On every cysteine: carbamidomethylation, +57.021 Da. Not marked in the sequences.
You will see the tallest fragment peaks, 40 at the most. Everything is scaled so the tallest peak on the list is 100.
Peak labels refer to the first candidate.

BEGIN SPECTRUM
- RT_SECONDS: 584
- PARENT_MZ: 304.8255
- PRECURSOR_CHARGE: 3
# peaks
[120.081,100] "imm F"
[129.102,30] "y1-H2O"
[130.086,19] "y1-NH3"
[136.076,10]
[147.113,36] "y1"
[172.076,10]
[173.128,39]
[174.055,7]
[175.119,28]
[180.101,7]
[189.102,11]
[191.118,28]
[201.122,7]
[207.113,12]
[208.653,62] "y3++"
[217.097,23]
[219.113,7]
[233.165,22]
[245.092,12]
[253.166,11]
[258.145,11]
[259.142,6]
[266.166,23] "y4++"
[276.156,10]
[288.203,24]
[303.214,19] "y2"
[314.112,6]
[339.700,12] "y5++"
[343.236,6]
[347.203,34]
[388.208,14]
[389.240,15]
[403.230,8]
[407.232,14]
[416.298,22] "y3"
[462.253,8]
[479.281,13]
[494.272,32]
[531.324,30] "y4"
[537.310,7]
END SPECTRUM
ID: M[Oxidation]SFDIRK - 99%
Explained intensity: 44% | Cleavages seen: 5 of 6 | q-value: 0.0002 | Residues whose order the peaks leave open: M1-S2

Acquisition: Cleaved with trypsin. Fragmentation was done with HCD.